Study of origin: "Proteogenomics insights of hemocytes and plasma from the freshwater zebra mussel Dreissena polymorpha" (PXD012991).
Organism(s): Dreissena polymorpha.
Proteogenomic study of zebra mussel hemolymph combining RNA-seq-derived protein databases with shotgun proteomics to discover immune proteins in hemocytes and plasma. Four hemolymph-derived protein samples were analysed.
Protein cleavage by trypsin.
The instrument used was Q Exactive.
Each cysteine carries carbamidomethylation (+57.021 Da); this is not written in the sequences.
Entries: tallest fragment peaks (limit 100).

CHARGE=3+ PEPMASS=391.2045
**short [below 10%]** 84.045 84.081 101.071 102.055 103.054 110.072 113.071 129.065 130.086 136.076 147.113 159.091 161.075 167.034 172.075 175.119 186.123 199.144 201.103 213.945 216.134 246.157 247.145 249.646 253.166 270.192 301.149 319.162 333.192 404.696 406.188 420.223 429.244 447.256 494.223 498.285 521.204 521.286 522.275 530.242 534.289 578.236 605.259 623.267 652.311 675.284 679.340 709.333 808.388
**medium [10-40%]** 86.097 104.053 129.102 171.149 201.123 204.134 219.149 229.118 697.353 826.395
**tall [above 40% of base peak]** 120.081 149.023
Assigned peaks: 84.045 = imm(E-H2O) | 84.081 = imm(K-NH3) | 102.055 = imm(E) | 120.081 = imm(F) | 129.102 = y1-H2O | 130.086 = y1-NH3 | 136.076 = imm(Y) | 147.113 = y1 | 171.149 = int VV-CO | 186.123 = y2-H2O | 199.144 = int VV | 201.123 = int VE-CO | 204.134 = y2 | 216.134 = int SK | 219.149 = a2 | 229.118 = int VE | 247.145 = b2 | 301.149 = y3-H2O | 319.162 = y3 | 404.696 = y7-H2O(2+) | 429.244 = y4-H2O | 447.256 = y4 | 494.223 = int YSKD | 534.289 = y5 | 679.340 = y6-H2O | 697.353 = y6 | 808.388 = y7-H2O | 826.395 = y7
Peptide call: FVVEYSKDGK
Probability: 99%
PTMs: none | Precursor mass error: -0.4 ppm | Matched intensity: 62% | Backbone bonds with an ion: 8 of 9 | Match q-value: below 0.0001 | Precursor neutral mass: 1170.592 Da | Residues the ladder does not order: F1-V2